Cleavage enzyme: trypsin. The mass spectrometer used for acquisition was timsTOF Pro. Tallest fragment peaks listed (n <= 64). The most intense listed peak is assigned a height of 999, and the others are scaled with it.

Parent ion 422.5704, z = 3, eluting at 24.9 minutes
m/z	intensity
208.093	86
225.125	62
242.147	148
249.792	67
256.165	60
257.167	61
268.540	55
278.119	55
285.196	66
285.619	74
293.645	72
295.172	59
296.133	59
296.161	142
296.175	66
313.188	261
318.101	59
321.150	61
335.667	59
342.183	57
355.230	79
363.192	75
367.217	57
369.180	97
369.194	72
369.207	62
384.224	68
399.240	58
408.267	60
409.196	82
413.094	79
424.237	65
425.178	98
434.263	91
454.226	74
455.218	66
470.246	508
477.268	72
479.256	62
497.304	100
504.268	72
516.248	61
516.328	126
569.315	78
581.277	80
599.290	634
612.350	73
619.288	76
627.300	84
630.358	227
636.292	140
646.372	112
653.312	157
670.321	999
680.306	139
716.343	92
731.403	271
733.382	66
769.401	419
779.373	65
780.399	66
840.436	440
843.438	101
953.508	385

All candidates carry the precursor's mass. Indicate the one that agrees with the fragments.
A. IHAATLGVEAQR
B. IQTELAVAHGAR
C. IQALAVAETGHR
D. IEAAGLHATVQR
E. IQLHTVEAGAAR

C: IQALAVAETGHR. b and y ions with a match: 0 for A, 1 for B, 12 for C, 0 for D and 2 for E.

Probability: 0.99
Ion assignments: 670.321: y_6; 599.290: y_5; 470.246: y_4; 840.436: y_8; 769.401: y_7; 953.508: y_9; 313.188: b_3; 653.312: y_6-17; 242.147: b_2; 296.161: b_3-17; 497.304: b_5; 425.178: ETGH internal; 581.277: y_5-18; 369.194: y_3; 477.268: y_9^2+; 504.268: y_10-17^2+; 384.224: QALA internal; 285.196: a_3; 225.125: b_2-17; 256.165: ALA internal; 408.267: b_4-18; 295.172: b_3-18; 296.133: TGH internal; 335.667: y_6^2+